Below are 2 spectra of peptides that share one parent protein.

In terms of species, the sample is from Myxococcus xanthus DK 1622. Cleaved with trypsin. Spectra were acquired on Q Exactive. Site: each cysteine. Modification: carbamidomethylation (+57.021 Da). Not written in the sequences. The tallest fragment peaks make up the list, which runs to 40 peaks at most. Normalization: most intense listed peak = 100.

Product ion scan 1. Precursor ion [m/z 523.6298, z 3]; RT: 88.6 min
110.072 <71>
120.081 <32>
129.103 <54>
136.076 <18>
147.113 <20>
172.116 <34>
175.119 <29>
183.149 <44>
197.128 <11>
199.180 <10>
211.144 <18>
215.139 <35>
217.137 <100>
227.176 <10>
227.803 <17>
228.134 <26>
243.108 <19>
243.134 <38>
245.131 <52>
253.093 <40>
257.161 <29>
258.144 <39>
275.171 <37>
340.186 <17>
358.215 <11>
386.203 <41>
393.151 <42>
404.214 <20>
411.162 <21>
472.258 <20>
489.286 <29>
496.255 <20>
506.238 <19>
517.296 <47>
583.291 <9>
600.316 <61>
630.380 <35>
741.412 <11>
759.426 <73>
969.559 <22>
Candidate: MILNQPLEILEQK (almost certain)
Ion assignments: 217.137 a2; 759.426 y6; 600.316 b5; 129.103 y1-H2O; 245.131 b2; 517.296 y4; 183.149 internal PL-CO; 386.203 y3-H2O; 258.144 y2-NH3; 243.134 internal LE; 275.171 y2; 215.139 internal LE-CO; 630.380 y5; 257.161 y2-H2O; 228.134 internal LN; 969.559 y8; 147.113 y1; 404.214 y3; 472.258 b4; 243.108 internal NQ; 211.144 internal PL; 340.186 internal PLE; 358.215 b3; 741.412 y6-H2O; 227.176 internal IL; 199.180 internal IL-CO; 583.291 b5-NH3

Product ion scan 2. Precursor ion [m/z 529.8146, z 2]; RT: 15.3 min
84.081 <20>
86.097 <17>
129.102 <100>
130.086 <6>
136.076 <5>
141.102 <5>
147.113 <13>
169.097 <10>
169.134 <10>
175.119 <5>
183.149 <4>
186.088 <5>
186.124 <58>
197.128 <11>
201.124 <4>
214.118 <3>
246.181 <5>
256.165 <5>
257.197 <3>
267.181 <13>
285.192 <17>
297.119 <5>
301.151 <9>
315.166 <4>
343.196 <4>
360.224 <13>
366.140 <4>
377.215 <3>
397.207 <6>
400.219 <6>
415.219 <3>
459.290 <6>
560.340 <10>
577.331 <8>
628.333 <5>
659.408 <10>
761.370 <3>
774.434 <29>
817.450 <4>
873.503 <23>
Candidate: GKVDVTVNVK (almost certain)
Ion assignments: 129.102 y1-H2O; 186.124 b2; 774.434 y7; 873.503 y8; 84.081 imm(K-NH3); 285.192 b3; 360.224 y3; 147.113 y1; 267.181 b3-H2O; 560.340 y5; 169.097 b2-NH3; 659.408 y6; 130.086 y1-NH3; 459.290 y4; 400.219 b4; 246.181 y2; 315.166 internal TVN; 201.124 internal VT; 343.196 y3-NH3; 415.219 internal VDVT; 214.118 internal VN; 257.197 a3

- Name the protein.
  Small ribosomal subunit protein uS9 (rpsI, Q1DAU4).

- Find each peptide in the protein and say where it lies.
  MILNQPLEILEQK (49-61), GKVDVTVNVK (62-71).

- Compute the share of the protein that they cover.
  Coverage 17% (23/133 residues).